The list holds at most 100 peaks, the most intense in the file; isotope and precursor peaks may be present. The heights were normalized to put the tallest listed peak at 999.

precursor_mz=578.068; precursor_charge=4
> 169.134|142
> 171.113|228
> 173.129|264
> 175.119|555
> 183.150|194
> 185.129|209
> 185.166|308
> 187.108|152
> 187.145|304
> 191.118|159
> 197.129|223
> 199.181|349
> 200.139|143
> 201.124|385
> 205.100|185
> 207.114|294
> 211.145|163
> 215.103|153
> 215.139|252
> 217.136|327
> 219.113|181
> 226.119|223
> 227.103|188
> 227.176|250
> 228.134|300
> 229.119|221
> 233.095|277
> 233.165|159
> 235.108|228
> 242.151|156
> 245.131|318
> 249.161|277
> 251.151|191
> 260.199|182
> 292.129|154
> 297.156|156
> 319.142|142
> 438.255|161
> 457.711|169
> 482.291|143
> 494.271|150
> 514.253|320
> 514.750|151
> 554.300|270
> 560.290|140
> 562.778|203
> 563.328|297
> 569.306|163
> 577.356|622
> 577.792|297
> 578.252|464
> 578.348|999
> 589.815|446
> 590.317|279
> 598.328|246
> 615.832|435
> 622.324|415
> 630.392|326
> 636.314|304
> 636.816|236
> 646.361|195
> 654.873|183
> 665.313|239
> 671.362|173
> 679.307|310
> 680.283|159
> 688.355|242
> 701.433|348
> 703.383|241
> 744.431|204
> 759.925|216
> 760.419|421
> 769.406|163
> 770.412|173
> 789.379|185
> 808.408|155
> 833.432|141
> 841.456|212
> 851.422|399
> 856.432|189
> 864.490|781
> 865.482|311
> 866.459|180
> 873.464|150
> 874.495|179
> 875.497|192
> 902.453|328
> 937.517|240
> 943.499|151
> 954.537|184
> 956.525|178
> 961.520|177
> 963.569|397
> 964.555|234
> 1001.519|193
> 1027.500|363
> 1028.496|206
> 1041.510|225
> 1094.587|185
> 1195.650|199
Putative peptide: ITDKETVDVITMVYAGLANKK, 0.99
Modified residues: none; Formula: C102H173N25O33S; Intensity explained: 23%; Backbone bonds with an ion: 10 of 20; Residues the ladder does not order: I1-T2, D3-T6, V7-D8, G16-K21
Ions assigned:
mz,ion
187.145,a2
197.129,b2-H2O
215.139,b2
242.151,int AGL
292.129,int YAG
482.291,y9++
589.815,y11-NH3++
590.317,y11-NH3++ isotope
598.328,y11++
630.392,y6
646.361,y12-NH3++
654.873,y12++
688.355,b6
701.433,y7
769.406,b7-H2O
864.490,y8
902.453,b8
963.569,y9
1001.519,b9
1094.587,y10
1195.650,y11

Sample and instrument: The sample was obtained from Maribacter sp. MAR_2009_72. The study asks how particle-associated Maribacter strains degrade laminarin without a canonical polysaccharide utilization locus. Maribacter sp. MAR_2009_72 was grown on limiting casamino acids alone or with added laminarin, glucose or galactose, in triplicate cultures, and whole-cell proteomes were compared. Sample conditions: strain: MAR_2009_72 (DSM 29384); material: cells; medium: HaHa_100V with 0.3 g/L casamino acids; treatment: galactose; dose: 2 g/L; time: harvest at OD600 0.25. Proteolysis: trypsin. Acquired on Q Exactive HF with HCD.